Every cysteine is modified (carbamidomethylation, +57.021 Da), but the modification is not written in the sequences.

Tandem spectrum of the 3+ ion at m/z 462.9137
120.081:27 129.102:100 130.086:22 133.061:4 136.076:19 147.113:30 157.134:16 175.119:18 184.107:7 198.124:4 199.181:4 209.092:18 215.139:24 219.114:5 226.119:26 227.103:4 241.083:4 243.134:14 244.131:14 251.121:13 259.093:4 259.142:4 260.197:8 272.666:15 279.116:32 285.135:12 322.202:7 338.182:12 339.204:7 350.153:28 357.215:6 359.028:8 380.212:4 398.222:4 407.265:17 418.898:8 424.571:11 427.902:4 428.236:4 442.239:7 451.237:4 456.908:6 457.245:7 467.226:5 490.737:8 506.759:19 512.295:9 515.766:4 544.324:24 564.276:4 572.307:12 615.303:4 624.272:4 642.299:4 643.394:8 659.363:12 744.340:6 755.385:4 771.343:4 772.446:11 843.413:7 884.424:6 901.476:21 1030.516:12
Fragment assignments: F immonium (120.08); y1-H2O+ (129.10); y1-NH3+ (130.09); y1+ (147.11); int. LE-CO (215.14); b2-H2O+ (226.12); b2-NH3+ (227.10); int. EE-H2O (241.08); int. LE (243.13); b2+ (244.13); int. EE (259.09); y2+ (260.20); y4++ (272.67); int. HF (285.14); y5++ (322.20); b3-H2O+ (339.20); b3+ (357.22); int. HFL (398.22); y3+ (407.27); y10+++ (424.57); y7-H2O++ (442.24); y7++ (451.24); prec-H2O+++ (456.91); prec-NH3+++ (457.25); b8++ (490.74); y8-H2O++ (506.76); y8++ (515.77); y4+ (544.32); b9++ (564.28); y9++ (572.31); b5+ (615.30); y5+ (643.39); b6+ (744.34); y6+ (772.45); b7+ (843.41); y7+ (901.48); y8+ (1030.52)
Possible identities:
* DKLEEEVHFLK, probability 99%
Mods: none; Elemental formula: C63H99N15O20; Monoisotopic mass: 1385.7191 Da; Error: +0.1 ppm; Bond coverage: 10 of 10; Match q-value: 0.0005; Protein's organism: Dicentrarchus labrax; Termini: one end was not made by the enzyme

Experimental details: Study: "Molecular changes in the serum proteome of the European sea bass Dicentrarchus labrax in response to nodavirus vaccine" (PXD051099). The material is from Dicentrarchus labrax. Sample details: material: blood serum. Digestion: trypsin. What were the spectra measured on? Orbitrap Exploris 480.